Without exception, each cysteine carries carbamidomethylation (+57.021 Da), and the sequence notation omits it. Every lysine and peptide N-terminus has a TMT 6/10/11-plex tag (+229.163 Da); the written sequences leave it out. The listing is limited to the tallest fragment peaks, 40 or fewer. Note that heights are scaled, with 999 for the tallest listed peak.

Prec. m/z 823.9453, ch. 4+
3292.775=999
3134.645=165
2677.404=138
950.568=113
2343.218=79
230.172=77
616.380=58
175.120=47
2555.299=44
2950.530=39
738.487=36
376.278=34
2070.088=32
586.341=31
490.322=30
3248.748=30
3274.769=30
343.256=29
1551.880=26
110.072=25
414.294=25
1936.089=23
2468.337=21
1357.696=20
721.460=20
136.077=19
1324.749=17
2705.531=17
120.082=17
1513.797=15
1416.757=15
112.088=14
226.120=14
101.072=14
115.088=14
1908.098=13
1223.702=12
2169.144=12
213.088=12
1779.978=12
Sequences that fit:
#1 IAPARPDSSVTVQVERPQAAMQDLLNTR: 90%
Modified residues: only the fixed ones
Molecular formula: C137[13C]4H239N42[15N]O45S
Theoretical neutral mass: 3291.7560 Da
Mass error: -1.2 ppm
Cleavages seen: 12 of 27
Protein match: Hemolysin activation/secretion protein (H16_B0178, Q0K4U5)
Residues: 41-68
Measured neutral mass: 3291.752 Da
Residues the ladder does not order: P3-R5, P6-D7, V12-Q13, V14-E15, P17-D23, L24-T27
Fragment matches: imm. Q at 101.072, imm. R-NH3 at 112.088, y1 at 175.120, tag ion at 230.172, b1 at 343.256, b2 at 414.294, y5 at 616.380, b5-NH3 at 721.460, b5 at 738.487, b7 at 950.568, b10 at 1223.702, b11 at 1324.749, y12 at 1357.696, y13 at 1513.797, b13 at 1551.880, b15 at 1779.978, a16 at 1908.098, b16 at 1936.089, y18 at 2070.088, y19 at 2169.144, y21 at 2343.218, y23 at 2555.299, b23 at 2677.404, y27 at 2950.530, precursor at 3292.775

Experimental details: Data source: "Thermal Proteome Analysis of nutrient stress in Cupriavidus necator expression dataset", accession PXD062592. Taxonomy: Cupriavidus necator H16. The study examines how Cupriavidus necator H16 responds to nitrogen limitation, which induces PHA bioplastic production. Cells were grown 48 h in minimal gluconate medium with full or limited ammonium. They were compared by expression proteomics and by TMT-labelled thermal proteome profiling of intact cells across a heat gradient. Sample conditions: strain: H16; material: cells. The protein sample was treated with trypsin for digestion. Tandem mass spectra were obtained on Q Exactive. Processing: isotope clusters collapsed and converted to charge 1; other peaks left as measured.